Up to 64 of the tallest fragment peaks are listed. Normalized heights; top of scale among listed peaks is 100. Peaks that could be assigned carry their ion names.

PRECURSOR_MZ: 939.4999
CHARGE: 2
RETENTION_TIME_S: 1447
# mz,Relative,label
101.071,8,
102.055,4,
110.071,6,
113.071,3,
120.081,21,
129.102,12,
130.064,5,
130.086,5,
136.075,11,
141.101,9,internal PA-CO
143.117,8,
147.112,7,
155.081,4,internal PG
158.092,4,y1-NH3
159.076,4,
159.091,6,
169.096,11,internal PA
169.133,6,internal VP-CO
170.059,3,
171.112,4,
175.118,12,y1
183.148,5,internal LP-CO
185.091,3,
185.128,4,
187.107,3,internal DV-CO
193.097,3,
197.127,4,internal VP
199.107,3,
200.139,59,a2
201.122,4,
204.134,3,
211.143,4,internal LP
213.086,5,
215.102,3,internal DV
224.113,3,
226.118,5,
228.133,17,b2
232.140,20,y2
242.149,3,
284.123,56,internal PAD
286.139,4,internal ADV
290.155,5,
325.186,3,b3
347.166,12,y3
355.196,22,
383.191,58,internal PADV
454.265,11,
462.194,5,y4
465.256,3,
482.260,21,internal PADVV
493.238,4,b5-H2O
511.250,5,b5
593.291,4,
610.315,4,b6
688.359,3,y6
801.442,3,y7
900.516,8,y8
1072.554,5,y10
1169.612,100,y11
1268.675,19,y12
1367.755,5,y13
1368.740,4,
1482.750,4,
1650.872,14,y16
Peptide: (+57.02)-GLPADVVPGDVLLLDDGR
Conf.: 65%
Other possibilities: none

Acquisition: The peptides come from proteins digested with trypsin. Instrument: Q Exactive HF; fragmentation: HCD.